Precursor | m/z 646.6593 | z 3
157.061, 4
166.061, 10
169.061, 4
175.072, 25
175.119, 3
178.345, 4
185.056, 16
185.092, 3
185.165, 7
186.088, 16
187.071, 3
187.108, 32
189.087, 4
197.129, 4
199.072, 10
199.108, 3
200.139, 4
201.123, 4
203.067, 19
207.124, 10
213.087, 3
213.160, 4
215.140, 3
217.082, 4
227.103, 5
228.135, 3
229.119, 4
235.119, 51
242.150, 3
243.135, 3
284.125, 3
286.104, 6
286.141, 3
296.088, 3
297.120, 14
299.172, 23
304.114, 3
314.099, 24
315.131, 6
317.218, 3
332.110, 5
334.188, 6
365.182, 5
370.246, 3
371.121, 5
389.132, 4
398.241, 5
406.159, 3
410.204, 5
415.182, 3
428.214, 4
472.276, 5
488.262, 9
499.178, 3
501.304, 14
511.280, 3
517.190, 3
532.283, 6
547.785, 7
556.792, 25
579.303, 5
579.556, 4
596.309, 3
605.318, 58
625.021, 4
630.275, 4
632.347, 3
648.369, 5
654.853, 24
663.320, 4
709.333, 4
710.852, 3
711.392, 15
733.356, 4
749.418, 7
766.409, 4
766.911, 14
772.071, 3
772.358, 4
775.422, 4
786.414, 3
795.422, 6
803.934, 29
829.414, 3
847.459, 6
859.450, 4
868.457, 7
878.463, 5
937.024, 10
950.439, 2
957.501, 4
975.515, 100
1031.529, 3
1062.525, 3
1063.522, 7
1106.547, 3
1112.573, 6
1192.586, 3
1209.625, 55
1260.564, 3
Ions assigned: int(EG-H2O) (169.061), a2 (175.072), b2-H2O (185.056), int(PS) (185.092), int(LV-CO) (185.165), int(GQ) (186.088), int(EG) (187.071), int(SE-CO) (189.087), int(VP) (197.129), int(SE-H2O) (199.072), int(PE-CO) (199.108), b2 (203.067), int(PH-CO) (207.124), int(LV) (213.160), int(SE) (217.082), int(PE) (227.103), int(PH) (235.119), y5-H2O 2+ (242.150), int(EGQ-H2O) (297.120), int(GQL) (299.172), a3 (304.114), b3-H2O (314.099), int(EGQ) (315.131), y3 (317.218), b3 (332.110), int(VPH) (334.188), b4-H2O (371.121), b4 (389.132), int(GQLV) (398.241), int(EGQL) (428.214), y9 2+ (488.262), b5-H2O (499.178), y5 (501.304), b5 (517.190), y10-H2O 2+ (547.785), y10 2+ (556.792), y16 3+ (579.303), y11-H2O 2+ (596.309), y11 2+ (605.318), b6 (630.275), y6 (648.369), y12 2+ (654.853), int(PHPETF) (709.333), y13 2+ (711.392), y7 (749.418), y14-NH3 2+ (766.911), y14 2+ (775.422), y15-NH3 2+ (795.422), y15 2+ (803.934), y16-H2O 2+ (859.450), y16 2+ (868.457), y8 (878.463), y9-H2O (957.501), y9 (975.515), y10 (1112.573), y11 (1209.625)
Ranked matches: {"DSEGQLVPHPETFPSGIK": "firm, 99%"}
Modified residues: none
Theoretical neutral mass: 1936.9531 Da
Intensity explained: 78%
Cleavages seen: 13 of 17
Precursor neutral mass: 1936.956 Da

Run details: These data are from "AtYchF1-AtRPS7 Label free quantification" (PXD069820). Sample organism: Arabidopsis thaliana. Sample conditions: material: whole seedlings; time: 11 days old. Protease for the digest: trypsin. Instrument used: Orbitrap Fusion Lumos. Fragmentation used: HCD.